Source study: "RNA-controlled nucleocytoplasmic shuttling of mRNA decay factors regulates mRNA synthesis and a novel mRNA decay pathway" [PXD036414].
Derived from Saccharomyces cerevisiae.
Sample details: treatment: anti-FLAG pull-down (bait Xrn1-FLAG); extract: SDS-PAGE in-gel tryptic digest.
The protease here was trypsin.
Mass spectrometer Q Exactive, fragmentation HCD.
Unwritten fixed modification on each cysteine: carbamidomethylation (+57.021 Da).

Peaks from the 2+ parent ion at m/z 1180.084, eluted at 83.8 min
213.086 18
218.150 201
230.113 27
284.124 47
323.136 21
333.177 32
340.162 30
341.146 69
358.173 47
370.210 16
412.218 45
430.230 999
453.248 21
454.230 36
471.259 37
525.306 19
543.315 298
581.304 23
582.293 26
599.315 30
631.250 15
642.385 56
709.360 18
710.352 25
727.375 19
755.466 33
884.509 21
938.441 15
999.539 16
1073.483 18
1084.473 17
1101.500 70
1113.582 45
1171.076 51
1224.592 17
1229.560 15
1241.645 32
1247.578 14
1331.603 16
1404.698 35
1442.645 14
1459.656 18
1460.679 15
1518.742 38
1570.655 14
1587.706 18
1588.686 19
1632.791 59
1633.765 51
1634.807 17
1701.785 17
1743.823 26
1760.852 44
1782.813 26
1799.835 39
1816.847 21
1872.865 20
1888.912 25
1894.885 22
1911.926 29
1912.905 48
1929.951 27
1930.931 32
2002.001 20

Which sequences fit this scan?
QTQLQQNNYQNDELVIPDAK (prob. 99%)

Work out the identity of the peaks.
{"213.09": "b2-NH3", "218.15": "y2", "230.11": "b2", "284.12": "internal PDA", "333.18": "y3", "340.16": "b3-H2O", "341.15": "b3-NH3", "358.17": "b3", "370.21": "internal QLQ", "412.22": "y4-H2O", "430.23": "y4", "453.25": "b4-H2O", "454.23": "b4-NH3", "471.26": "b4", "525.31": "y5-H2O", "543.32": "y5", "581.30": "b5-H2O", "582.29": "b5-NH3", "599.32": "b5", "642.39": "y6", "709.36": "b6-H2O", "710.35": "b6-NH3", "727.38": "b6", "755.47": "y7", "884.51": "y8", "938.44": "b8-NH3", "999.54": "y9", "1101.50": "b9-NH3", "1113.58": "y10", "1171.08": "parent-H2O 2+", "1229.56": "b10-NH3", "1241.65": "y11", "1404.70": "y12", "1518.74": "y13", "1632.79": "y14", "1743.82": "y15-NH3", "1760.85": "y15", "1799.84": "b15-NH3", "1816.85": "b15", "1888.91": "y16", "1911.93": "b16-H2O", "1912.91": "b16-NH3", "1929.95": "b16", "2002.00": "y17"}

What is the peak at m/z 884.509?
The peak at m/z 884.509 is the ion y8, which here means the last 8 residues (ELVIPDAK), charge 1+.